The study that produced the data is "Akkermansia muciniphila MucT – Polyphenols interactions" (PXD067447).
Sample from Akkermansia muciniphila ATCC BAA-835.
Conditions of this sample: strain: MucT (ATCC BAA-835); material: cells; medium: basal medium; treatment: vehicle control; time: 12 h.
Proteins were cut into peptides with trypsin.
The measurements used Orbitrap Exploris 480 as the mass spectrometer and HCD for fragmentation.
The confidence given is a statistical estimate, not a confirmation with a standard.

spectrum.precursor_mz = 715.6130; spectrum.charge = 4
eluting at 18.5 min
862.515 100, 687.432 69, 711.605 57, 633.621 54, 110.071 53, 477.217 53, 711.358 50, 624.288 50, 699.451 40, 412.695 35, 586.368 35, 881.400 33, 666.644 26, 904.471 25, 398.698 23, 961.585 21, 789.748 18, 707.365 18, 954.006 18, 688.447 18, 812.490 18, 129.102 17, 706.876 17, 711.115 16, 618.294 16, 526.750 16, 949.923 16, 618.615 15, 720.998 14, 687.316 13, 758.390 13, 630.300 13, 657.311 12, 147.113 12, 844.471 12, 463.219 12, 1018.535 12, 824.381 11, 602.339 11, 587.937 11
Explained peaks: 110.071 = immonium H; 412.695 = b7²⁺; 477.217 = b8²⁺; 526.750 = b9²⁺; 586.368 = y5; 587.937 = b15³⁺; 630.300 = b5; 633.621 = b16³⁺; 666.644 = b17³⁺; 699.451 = y6; 711.115 = prec-H2O⁴⁺; 711.358 = prec-NH3⁴⁺; 711.605 = prec-NH3⁴⁺ iso1; 720.998 = b18³⁺; 824.381 = b7; 862.515 = y7; 881.400 = b15²⁺; 904.471 = y15²⁺; 949.923 = b16²⁺; 954.006 = y16²⁺; 961.585 = y8; 1018.535 = y17²⁺
Proposed peptides: {"RMVNEGHEVGNHTWNHVYLSKVPR": 0.90}
Mods: none | Monoisotopic mass: 2858.4147 Da | Precursor mass error: +2.9 ppm | Explained intensity: 66% | Protein: Polysaccharide deacetylase (Amuc_1500, B2UL49) | Order taken from the database: R1-E5, G6-H7, G10-N15, S20-R24